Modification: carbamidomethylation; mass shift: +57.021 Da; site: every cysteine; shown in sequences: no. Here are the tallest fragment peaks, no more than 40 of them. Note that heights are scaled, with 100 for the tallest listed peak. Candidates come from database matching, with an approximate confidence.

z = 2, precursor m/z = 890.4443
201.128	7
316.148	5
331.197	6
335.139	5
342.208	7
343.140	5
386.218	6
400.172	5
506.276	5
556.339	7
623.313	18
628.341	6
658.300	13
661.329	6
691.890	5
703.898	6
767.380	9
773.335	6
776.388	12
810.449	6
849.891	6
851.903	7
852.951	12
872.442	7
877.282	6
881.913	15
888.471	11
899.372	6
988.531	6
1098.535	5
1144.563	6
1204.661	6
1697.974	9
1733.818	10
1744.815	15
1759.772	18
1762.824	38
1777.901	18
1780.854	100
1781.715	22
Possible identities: {"DILTLSQEQESQFNK": "fairly confident, 90%"}
Theoretical neutral mass: 1778.8687 Da
Mass error: +3.0 ppm
Backbone bonds with an ion: 4 of 14
Source protein: phosphoenolpyruvate carboxykinase (ATP) (PBANKA_1355900, A0A509AQU4)
Position in protein: 30-44
Protein's organism: Plasmodium berghei
Neutral mass: 1778.874 Da
Residues whose order the peaks leave open: D1-I2, T4-L5, S6-E10, S11-K15
Peak identities:
| m/z | ion |
|---|---|
| 623.313 | y5+ |
| 776.388 | y13++ |
| 342.208 | b3+ |
| 556.339 | b5+ |
| 767.380 | y13-H2O++ |
| 881.913 | precursor-NH3++ |

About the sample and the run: Cleavage enzyme: trypsin. Instrument | timsTOF Pro.